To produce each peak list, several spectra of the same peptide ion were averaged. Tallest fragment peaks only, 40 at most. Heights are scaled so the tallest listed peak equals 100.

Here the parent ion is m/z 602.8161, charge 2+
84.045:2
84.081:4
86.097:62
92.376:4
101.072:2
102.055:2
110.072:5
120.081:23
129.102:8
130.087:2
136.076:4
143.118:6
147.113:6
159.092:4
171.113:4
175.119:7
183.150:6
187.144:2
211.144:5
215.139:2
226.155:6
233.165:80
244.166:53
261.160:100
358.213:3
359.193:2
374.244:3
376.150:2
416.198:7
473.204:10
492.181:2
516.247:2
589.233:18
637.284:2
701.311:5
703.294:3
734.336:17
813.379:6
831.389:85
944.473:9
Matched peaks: y1 at 147.113; y2 at 244.166; y3 at 359.193; y5 at 637.284; y6 at 734.336; y7 at 831.389; y7++ at 416.198; y8 at 944.473; b2 at 261.160; b3 at 374.244; y1-H2O at 129.102; y1-NH3 at 130.087; y2-H2O at 226.155; y7-H2O at 813.379; a2 at 233.165; int IP-CO at 183.150; int IP at 211.144; int FIP at 358.213; int PYD at 376.150; int PPYD at 473.204; imm K-NH3 at 84.081; imm L/I at 86.097; imm F at 120.081; imm Y at 136.076
Candidates, best first:
* IFIPPYDDPK: 0.99
Calculated mass: 1203.6176 Da
Backbone bonds with an ion: 7 of 9
Source protein: L-threonine dehydratase catabolic TdcB (tdcB, P0AGF6)
Position in protein: 148-157
Residues whose order the peaks leave open: I1-F2, Y6-D7

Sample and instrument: Organism(s): Escherichia coli. The fragments were produced by HCD.